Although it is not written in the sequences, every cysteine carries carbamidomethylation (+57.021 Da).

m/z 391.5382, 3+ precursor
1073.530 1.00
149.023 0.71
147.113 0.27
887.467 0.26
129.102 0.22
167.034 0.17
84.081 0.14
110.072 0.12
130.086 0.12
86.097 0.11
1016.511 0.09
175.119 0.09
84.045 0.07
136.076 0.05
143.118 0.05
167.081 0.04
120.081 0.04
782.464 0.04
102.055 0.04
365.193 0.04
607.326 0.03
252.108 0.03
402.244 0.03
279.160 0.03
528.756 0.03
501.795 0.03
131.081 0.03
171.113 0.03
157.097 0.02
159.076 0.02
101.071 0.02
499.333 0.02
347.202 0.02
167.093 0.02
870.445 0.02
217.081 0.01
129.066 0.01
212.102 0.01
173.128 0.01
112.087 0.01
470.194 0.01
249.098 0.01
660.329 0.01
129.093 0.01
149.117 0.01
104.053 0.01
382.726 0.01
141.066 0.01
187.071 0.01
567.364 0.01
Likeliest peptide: VGEAREELNR
Probability: 0.98
Mods: none; Error: -1.5 ppm; Cleavages seen: 6 of 9; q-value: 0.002; Taxon: Nematostella vectensis
Peak labels: y1+ 175.12, y3+ 402.24, y5+ 660.33, y7+ 887.47, y8+ 1016.51, y9+ 1073.53, b2+ 157.10, y7-NH3+ 870.45, y9-NH3++ 528.76, a2+ 129.10, int(GE-CO) 159.08, int(GE) 187.07, imm. E-H2O 84.05, imm. L/I 86.10, imm. E 102.06, imm. R-NH3 112.09

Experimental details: Biological source: Nematostella vectensis. The peptides come from proteins digested with trypsin. Acquisition instrument: Q Exactive. Note that fragments of known charge are reported as if singly charged.